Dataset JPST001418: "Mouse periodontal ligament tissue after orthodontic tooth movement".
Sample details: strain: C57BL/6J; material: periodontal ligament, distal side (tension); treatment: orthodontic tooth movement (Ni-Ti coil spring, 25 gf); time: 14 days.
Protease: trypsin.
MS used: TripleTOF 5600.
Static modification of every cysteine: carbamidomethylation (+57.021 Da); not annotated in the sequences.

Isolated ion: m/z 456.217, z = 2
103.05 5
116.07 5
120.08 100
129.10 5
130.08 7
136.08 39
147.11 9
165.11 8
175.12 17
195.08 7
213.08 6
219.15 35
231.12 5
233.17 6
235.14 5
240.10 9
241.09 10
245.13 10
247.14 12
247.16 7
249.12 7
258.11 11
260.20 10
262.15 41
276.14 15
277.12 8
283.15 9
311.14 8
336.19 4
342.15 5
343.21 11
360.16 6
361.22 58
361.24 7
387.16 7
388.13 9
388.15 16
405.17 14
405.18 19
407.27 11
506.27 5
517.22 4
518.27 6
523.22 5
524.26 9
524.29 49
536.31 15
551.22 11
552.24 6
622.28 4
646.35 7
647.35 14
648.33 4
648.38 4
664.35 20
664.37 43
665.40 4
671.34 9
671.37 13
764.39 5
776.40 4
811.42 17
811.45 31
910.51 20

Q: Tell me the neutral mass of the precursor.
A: 910.419 Da, i.e. (m/z − 1.00728) × 2.

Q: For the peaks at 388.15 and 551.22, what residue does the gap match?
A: That is a gap of 163.07, so it matches tyrosine (Y) (residue mass 163.06).

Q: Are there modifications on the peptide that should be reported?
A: Yes - cyclisation to pyroglutamate on the N-terminus.

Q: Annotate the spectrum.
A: 175.12 y1 +R | 262.15 y2 +S | 361.22 y3 +V | 524.29 y4 +Y | 671.37 y5 +F | 241.09 b2 +(pyro)-QE | 388.15 b3 +F | 551.22 b4 +Y | 245.13 y2-NH3 | 343.21 y3-H2O | 506.27 y4-H2O | 213.08 a2 | 360.16 a3 | 523.22 a4 | 249.12 int EF-CO | 277.12 int EF | 283.15 int FY-CO | 311.14 int FY | 120.08 F immonium | 136.08 Y immonium

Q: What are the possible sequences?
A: (pyro)-QEFYVSR
P(correct): 99%

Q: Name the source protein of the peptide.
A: Collagen alpha-1(XII) chain (Col12a1, Q60847), residues 1428 to 1434.

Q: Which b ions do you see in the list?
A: b2, b3 and b4.

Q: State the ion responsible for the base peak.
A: The signal at m/z 120.08 corresponds to F immonium, namely the immonium ion of phenylalanine.